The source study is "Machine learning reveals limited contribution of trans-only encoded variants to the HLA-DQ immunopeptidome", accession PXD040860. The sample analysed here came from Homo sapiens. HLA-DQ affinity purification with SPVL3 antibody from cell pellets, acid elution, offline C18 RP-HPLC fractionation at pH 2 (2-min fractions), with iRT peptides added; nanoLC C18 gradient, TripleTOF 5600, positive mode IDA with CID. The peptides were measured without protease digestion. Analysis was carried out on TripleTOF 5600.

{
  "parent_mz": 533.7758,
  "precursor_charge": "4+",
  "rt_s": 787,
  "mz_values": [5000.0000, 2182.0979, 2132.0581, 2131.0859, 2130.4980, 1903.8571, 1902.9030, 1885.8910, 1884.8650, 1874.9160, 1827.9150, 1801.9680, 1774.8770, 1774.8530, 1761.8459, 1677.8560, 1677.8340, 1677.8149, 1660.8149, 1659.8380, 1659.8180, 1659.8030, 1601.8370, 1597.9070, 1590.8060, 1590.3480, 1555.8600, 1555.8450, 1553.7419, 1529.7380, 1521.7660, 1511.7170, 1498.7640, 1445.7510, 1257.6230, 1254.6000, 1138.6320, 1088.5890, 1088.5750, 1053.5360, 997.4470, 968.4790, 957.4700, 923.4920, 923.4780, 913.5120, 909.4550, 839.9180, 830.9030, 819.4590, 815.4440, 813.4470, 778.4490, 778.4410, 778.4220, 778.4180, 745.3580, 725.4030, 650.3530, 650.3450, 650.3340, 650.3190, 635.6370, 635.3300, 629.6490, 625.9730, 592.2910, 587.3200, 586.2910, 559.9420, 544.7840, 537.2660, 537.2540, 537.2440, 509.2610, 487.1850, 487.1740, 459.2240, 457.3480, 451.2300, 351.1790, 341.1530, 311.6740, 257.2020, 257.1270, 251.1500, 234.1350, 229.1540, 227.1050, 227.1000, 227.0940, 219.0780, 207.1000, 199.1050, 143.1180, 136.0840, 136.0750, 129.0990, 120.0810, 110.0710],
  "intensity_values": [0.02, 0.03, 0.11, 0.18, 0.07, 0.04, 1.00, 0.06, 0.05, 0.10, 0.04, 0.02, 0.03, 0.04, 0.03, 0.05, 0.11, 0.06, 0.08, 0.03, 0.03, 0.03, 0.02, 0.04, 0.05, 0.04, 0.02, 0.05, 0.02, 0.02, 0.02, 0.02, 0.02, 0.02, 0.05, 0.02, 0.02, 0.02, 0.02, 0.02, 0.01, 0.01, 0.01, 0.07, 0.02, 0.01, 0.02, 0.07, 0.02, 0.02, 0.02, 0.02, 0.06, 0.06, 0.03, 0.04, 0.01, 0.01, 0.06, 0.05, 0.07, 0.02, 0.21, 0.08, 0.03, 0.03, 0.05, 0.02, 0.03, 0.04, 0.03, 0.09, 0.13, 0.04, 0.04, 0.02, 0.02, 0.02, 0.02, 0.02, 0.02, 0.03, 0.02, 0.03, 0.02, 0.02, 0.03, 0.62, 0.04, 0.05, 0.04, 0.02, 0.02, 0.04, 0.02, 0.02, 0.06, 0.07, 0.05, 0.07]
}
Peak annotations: {"229.1540": "y2+ +PI", "537.2540": "b4+", "650.3340": "b5+ +L", "778.4410": "b6+ +K", "1088.5750": "b8+ +YF", "544.7840": "b8++", "1590.8060": "b12+", "1677.8149": "b13+ +S", "559.9420": "b13+++", "1774.8770": "b14+ +P", "592.2910": "b14+++", "1903.8571": "b15+ +E", "923.4780": "b7-H2O+", "1659.8030": "b13-H2O+", "1660.8149": "b13-NH3+", "830.9030": "b13-NH3++", "1885.8910": "b15-H2O+", "509.2610": "a4+", "2132.0581": "precursor+", "110.0710": "immonium H", "120.0810": "immonium F", "136.0750": "immonium Y"}
Proposed sequence: HRNELKYFKDQMSPEPI, secure
Mods: none | Calculated monoisotopic mass: 2131.0521 Da | Precursor error: +10.3 ppm | Share of listed intensity explained: 31% | Backbone bonds with an ion: 8 of 16 | Species: Homo sapiens